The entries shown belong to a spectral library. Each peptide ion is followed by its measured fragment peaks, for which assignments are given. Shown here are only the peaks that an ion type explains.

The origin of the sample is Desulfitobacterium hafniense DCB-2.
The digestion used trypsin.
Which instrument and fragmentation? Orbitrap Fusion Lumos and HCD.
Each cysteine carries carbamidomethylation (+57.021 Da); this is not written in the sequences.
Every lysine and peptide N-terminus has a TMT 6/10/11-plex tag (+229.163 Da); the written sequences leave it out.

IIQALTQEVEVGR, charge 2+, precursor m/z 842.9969
175.119 = 250 = y1 / 230.171 = 1000 = cleaved tag / 258.109 = 92 = QE internal / 315.260 = 320 = a1 / 331.210 = 145 = y3 /
343.256 = 384 = b1 / 456.340 = 175 = b2 / 559.322 = 158 = y5 / 584.399 = 174 = b3 / 655.436 = 174 = b4 /
768.521 = 188 = b5 / 869.568 = 95 = b6 / 917.470 = 99 = y8 / 1030.556 = 113 = y9 / 1101.592 = 223 = y10 /
1126.666 = 104 = b8 / 1229.651 = 247 = y11 / 1342.734 = 419 = y12
Certainty: almost certain

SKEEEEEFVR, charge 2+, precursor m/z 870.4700
120.081 = 202 = Imm-F / 175.119 = 1000 = y1 / 230.171 = 745 = cleaved tag / 257.162 = 172 = y2-17 / 317.203 = 196 = b1 /
421.257 = 463 = y3 / 550.299 = 305 = y4 / 660.345 = 331 = b7^2 / 808.387 = 210 = y6 / 932.549 = 222 = b4 /
937.430 = 364 = y7 / 1319.677 = 218 = b7
Certainty: almost certain